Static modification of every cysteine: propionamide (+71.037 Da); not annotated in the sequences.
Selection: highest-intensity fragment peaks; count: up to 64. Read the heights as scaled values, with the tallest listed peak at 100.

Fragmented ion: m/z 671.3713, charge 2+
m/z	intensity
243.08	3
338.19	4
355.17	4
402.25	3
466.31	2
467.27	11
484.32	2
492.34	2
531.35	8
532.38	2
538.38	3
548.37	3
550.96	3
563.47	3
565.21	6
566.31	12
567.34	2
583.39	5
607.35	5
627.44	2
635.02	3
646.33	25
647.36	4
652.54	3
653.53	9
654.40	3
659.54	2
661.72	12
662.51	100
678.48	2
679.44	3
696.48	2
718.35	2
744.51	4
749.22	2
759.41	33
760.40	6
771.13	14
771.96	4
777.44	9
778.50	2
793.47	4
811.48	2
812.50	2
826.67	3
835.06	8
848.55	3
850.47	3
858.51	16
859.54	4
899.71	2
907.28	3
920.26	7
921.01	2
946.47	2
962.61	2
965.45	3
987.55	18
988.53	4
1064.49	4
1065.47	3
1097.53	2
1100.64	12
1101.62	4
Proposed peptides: {"QLIEVIDENIR": "99%"}
Formula: C58H100N16O20; Theoretical neutral mass: 1340.7300 Da; Error: -1.4 ppm; Explained intensity: 66%; Measured neutral mass: 1340.728 Da; Stretches of unproven order: N9-R11
Matched peaks: precursor-H2O^2 = 662.51, y6 = 759.41, y5 = 646.33, y8 = 987.55, y7 = 858.51, y9 = 1100.64, b5-NH3 = 566.31, b4-NH3 = 467.27, y4 = 531.35, y6 M+1 = 760.40, y10^2 = 607.35, b5 = 583.39, b7-H2O = 793.47, y8 M+1 = 988.53, y9 M+1 = 1101.62, y7 M+1 = 859.54, y5 M+1 = 647.36, b3-NH3 = 338.19, y3 = 402.25, b6-NH3 = 679.44, b4-H2O = 466.31, b6 = 696.48, b4 = 484.32, b6-H2O = 678.48, b5-NH3 M+1 = 567.34, y4 M+1 = 532.38, b7 = 811.48

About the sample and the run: Sample conditions: run type: fraction series; organism: Methanosaeta and Candidatus Velamenicoccus archaeovorus (enrichment culture); material: cells; medium: methanogenic medium with limonene as carbon source; extract: 10 000 S pellet (10kS cells); fraction: gel slice 10. The protease here was trypsin. Mass spectrometer LTQ Orbitrap Velos, fragmentation CID. Fragment masses are of low resolution, good to about 0.5 m/z.